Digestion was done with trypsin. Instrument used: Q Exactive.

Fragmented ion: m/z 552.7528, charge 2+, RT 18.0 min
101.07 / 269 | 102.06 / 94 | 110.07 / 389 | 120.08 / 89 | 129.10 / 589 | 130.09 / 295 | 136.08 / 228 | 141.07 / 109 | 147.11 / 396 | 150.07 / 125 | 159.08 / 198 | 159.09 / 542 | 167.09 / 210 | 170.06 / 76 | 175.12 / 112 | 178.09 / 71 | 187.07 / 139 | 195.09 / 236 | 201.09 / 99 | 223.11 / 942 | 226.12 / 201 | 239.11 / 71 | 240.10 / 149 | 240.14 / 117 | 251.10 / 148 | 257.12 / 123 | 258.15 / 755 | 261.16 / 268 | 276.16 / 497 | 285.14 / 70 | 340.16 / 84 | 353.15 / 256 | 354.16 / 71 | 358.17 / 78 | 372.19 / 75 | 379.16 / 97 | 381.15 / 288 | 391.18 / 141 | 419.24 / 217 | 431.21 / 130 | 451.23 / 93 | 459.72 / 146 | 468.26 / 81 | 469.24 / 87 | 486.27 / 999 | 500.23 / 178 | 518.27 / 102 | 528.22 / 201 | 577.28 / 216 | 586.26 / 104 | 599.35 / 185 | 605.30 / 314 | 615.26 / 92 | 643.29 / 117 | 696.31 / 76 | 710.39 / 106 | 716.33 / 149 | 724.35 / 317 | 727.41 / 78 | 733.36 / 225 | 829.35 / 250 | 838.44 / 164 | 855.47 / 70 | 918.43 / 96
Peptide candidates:
1. GEGHFSVDEK	99%
Chemical formula: C47H69N13O18; Calculated mass: 1103.4884 Da; Order not shown by the fragments: G1-E2
Fragment annotation:
101.07 / 269 [?] | 102.06 / 94 [E immonium] | 110.07 / 389 [H immonium] | 120.08 / 89 [F immonium] | 129.10 / 589 [y_1-H2O] | 130.09 / 295 [y_1-NH3] | 136.08 / 228 [?] | 141.07 / 109 [?] | 147.11 / 396 [y_1] | 150.07 / 125 [?] | 159.08 / 198 [a_2] | 159.09 / 542 [?] | 167.09 / 210 [?] | 170.06 / 76 [?] | 175.12 / 112 [?] | 178.09 / 71 [?] | 187.07 / 139 [b_2] | 195.09 / 236 [?] | 201.09 / 99 [?] | 223.11 / 942 [?] | 226.12 / 201 [?] | 239.11 / 71 [?] | 240.10 / 149 [?] | 240.14 / 117 [?] | 251.10 / 148 [?] | 257.12 / 123 [?] | 258.15 / 755 [y_2-H2O] | 261.16 / 268 [?] | 276.16 / 497 [y_2] | 285.14 / 70 [?] | 340.16 / 84 [?] | 353.15 / 256 [?] | 354.16 / 71 [?] | 358.17 / 78 [?] | 372.19 / 75 [?] | 379.16 / 97 [?] | 381.15 / 288 [b_4] | 391.18 / 141 [y_3] | 419.24 / 217 [?] | 431.21 / 130 [y_7²⁺] | 451.23 / 93 [?] | 459.72 / 146 [y_8²⁺] | 468.26 / 81 [?] | 469.24 / 87 [?] | 486.27 / 999 [?] | 500.23 / 178 [a_5] | 518.27 / 102 [?] | 528.22 / 201 [b_5] | 577.28 / 216 [y_5] | 586.26 / 104 [?] | 599.35 / 185 [?] | 605.30 / 314 [?] | 615.26 / 92 [b_6] | 643.29 / 117 [?] | 696.31 / 76 [b_7-H2O] | 710.39 / 106 [?] | 716.33 / 149 [?] | 724.35 / 317 [y_6] | 727.41 / 78 [?] | 733.36 / 225 [?] | 829.35 / 250 [b_8] | 838.44 / 164 [?] | 855.47 / 70 [?] | 918.43 / 96 [y_8]